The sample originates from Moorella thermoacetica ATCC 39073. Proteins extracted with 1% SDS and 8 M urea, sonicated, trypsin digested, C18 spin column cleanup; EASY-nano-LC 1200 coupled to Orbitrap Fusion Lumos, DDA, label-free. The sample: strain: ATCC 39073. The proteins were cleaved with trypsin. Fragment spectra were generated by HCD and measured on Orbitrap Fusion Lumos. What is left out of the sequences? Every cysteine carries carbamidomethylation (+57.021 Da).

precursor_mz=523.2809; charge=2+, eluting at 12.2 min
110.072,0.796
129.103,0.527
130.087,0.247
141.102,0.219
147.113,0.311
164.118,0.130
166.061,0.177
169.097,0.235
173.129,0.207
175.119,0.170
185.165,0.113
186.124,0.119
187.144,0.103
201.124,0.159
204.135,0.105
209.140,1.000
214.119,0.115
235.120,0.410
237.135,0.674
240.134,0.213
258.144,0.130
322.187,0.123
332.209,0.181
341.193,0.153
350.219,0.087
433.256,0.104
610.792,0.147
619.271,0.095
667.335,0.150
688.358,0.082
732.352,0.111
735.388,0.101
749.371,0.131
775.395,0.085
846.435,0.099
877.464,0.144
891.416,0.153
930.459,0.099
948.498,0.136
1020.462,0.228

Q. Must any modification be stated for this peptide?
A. None.

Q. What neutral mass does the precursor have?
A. 1044.547 Da [(m/z − 1.00728) × 2].

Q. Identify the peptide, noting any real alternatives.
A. PAAATAETSVK
ID confidence: 99%
Next best: none in contention

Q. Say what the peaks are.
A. 129.103 = y(1)-H2O+; 130.087 = y(1)-NH3+; 141.102 = a(2)+; 147.113 = y(1)+; 169.097 = b(2)+; 240.134 = b(3)+; 735.388 = y(7)+; 877.464 = y(9)+; 948.498 = y(10)+

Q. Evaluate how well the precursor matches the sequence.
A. Expected m/z 523.2798; deviation +2.0 ppm.

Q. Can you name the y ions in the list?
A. y1, y7, y9 and y10.

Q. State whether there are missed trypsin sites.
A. No.

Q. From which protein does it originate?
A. Major facilitator superfamily MFS_1 (Moth_2413, Q2RFU4), residues 230 to 240; it is shared, with other genes numbering 1.